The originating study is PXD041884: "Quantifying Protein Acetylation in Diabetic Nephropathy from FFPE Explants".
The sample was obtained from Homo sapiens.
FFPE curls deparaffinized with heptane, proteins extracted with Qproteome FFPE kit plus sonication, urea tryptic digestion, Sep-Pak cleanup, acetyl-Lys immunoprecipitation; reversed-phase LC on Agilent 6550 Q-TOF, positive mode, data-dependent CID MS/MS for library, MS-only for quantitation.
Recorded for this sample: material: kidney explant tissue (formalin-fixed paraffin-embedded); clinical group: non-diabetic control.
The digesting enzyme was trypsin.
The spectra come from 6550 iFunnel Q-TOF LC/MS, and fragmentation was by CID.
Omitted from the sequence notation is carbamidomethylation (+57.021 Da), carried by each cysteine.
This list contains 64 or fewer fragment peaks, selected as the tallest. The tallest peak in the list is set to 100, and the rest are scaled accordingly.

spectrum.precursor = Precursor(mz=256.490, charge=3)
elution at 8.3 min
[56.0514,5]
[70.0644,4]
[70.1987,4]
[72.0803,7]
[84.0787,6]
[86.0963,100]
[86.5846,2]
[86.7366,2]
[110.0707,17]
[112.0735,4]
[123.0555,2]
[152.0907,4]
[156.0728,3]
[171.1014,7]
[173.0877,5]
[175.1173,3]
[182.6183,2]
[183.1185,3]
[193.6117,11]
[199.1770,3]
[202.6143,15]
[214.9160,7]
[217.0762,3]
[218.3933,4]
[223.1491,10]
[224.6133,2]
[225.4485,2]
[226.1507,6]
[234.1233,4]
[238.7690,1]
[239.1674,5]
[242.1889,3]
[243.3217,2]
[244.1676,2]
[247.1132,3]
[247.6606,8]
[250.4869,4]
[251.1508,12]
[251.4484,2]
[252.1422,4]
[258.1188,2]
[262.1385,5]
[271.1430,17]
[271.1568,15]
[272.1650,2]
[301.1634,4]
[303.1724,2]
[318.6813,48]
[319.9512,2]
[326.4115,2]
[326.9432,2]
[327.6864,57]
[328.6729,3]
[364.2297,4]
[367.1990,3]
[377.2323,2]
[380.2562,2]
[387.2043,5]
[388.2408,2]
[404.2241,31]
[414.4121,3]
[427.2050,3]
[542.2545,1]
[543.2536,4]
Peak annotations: 175.1173 = y(1) +R, 303.1724 = y(3) +AG, 152.0907 = y(3)²⁺, 404.2241 = y(4) +T, 202.6143 = y(4)²⁺, 271.1430 = y(5)²⁺ +H, 327.6864 = y(6)²⁺ +L, 364.2297 = b(3) +LLH, 182.6183 = b(3)²⁺, 193.6117 = y(4)-H2O²⁺, 262.1385 = y(5)-H2O²⁺, 318.6813 = y(6)-H2O²⁺, 199.1770 = a(2), 250.4869 = parent-H2O³⁺, 86.0963 = imm. L/I, 110.0707 = imm. H
ID: LLHTAGR (prob. 0.70); alternatively none of these (prob. 0.30)
Precursor neutral mass: 766.448 Da